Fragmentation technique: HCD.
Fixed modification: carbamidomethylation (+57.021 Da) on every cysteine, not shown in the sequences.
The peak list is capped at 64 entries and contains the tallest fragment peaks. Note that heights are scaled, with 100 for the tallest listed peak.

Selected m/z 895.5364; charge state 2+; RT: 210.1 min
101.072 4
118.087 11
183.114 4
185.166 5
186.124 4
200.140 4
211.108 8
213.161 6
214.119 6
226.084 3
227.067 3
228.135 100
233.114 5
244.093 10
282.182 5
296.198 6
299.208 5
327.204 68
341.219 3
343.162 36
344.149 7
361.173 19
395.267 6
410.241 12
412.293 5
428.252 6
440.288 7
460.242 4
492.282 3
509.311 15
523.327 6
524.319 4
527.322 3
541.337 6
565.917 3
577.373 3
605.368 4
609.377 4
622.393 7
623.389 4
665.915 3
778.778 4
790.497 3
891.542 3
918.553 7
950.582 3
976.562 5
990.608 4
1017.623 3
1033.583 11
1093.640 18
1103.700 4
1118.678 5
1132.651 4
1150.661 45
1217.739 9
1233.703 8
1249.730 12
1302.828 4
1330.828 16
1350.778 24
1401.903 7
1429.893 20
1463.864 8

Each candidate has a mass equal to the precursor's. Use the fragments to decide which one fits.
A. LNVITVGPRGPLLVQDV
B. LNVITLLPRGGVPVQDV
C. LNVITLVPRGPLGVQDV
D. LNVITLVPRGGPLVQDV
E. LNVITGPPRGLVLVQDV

Option A: LNVITVGPRGPLLVQDV.

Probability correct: 99%
Assigned peaks: 118.087 = y1 +V | 233.114 = y2 +D | 361.173 = y3 +Q | 460.242 = y4 +V | 1093.640 = y10 | 1150.661 = y11 +G | 1249.730 = y12 +V | 1350.778 = y13 +T | 1463.864 = y14 +I | 228.135 = b2 +LN | 327.204 = b3 +V | 440.288 = b4 +I | 541.337 = b5 +T | 950.582 = b9 | 1217.739 = b12 +GPL | 609.377 = b12²⁺ | 1330.828 = b13 +L | 665.915 = b13²⁺ | 1429.893 = b14 +V | 343.162 = y3-H2O | 344.149 = y3-NH3 | 1132.651 = y11-H2O | 211.108 = b2-NH3 | 523.327 = b5-H2O | 622.393 = b6-H2O | 200.140 = a2 | 299.208 = a3 | 412.293 = a4 | 1302.828 = a13 | 1401.903 = a14 | 185.166 = int(VI-CO) | 186.124 = int(NV-CO) | 213.161 = int(VI) | 214.119 = int(NV) | 244.093 = int(QD) | 341.219 = int(LVQ) | 428.252 = int(NVIT) | 101.072 = Imm-Q